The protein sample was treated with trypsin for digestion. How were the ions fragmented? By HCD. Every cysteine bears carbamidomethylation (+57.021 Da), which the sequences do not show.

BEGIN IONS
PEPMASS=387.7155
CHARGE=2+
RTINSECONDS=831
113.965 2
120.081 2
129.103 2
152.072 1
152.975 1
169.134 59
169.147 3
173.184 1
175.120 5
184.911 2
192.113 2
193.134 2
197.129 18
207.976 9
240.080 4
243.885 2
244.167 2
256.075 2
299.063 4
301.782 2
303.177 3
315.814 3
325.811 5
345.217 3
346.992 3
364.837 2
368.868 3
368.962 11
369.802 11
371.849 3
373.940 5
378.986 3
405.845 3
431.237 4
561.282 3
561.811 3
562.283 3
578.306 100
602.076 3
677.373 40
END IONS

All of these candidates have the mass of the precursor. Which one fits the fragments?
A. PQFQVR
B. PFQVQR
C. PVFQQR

C fits best.

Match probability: 90%
Fragment assignments: y4 = 578.306 | a2 = 169.134 | y5 = 677.373 | b2 = 197.129 | y1 = 175.120 | y3 = 431.237 | y4-NH3 = 561.282 | y2 = 303.177 | immonium F = 120.081